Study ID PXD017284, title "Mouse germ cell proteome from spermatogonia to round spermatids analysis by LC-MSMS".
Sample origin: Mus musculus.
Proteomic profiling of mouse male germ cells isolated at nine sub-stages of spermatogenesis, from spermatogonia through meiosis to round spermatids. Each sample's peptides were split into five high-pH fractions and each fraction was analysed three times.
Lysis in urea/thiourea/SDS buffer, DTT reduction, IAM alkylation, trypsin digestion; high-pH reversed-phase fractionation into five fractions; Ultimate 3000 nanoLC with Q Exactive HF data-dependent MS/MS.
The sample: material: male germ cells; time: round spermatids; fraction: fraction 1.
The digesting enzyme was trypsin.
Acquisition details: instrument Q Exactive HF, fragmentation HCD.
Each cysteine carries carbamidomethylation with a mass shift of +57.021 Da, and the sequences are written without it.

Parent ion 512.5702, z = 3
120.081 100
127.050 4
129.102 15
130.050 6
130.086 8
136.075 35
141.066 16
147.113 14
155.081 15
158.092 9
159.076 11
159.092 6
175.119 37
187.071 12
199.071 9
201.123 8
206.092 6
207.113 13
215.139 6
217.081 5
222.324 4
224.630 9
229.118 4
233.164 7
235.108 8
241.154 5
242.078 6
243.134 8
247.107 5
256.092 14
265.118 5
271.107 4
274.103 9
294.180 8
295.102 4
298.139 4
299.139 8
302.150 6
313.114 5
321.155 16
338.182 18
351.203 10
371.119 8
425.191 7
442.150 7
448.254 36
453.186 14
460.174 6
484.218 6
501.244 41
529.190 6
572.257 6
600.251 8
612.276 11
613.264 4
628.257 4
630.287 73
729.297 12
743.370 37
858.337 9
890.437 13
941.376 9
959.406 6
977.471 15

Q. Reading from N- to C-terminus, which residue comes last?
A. That is arginine (R).

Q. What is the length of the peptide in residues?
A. 13 residues long.

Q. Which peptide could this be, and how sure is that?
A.
#1 ADGSEVSFLEYYR	98%

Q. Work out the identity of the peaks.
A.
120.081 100 [Imm-F]
127.050 4 [?]
129.102 15 [?]
130.050 6 [?]
130.086 8 [?]
136.075 35 [Imm-Y]
141.066 16 [?]
147.113 14 [?]
155.081 15 [?]
158.092 9 [y1-17]
159.076 11 [a2]
159.092 6 [?]
175.119 37 [y1]
187.071 12 [b2]
199.071 9 [SE-18 internal]
201.123 8 [EV-28 internal]
206.092 6 [?]
207.113 13 [SF-28 internal]
215.139 6 [LE-28 internal]
217.081 5 [SE internal]
222.324 4 [?]
224.630 9 [?]
229.118 4 [EV internal]
233.164 7 [?]
235.108 8 [SF internal]
241.154 5 [?]
242.078 6 [?]
243.134 8 [LE internal]
247.107 5 [?]
256.092 14 [GSE-18 internal]
265.118 5 [?]
271.107 4 [?]
274.103 9 [GSE internal]
294.180 8 [?]
295.102 4 [?]
298.139 4 [?]
299.139 8 [?]
302.150 6 [?]
313.114 5 [b4-18]
321.155 16 [y2-17]
338.182 18 [y2]
351.203 10 [?]
371.119 8 [?]
425.191 7 [?]
442.150 7 [?]
448.254 36 [?]
453.186 14 [?]
460.174 6 [?]
484.218 6 [y3-17]
501.244 41 [y3]
529.190 6 [?]
572.257 6 [?]
600.251 8 [?]
612.276 11 [y4-18]
613.264 4 [y4-17]
628.257 4 [b7-18]
630.287 73 [y4]
729.297 12 [?]
743.370 37 [y5]
858.337 9 [?]
890.437 13 [y6]
941.376 9 [?]
959.406 6 [?]
977.471 15 [y7]

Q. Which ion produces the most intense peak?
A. At m/z 120.081: Imm-F, corresponding to the immonium ion of phenylalanine.

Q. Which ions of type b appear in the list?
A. b2.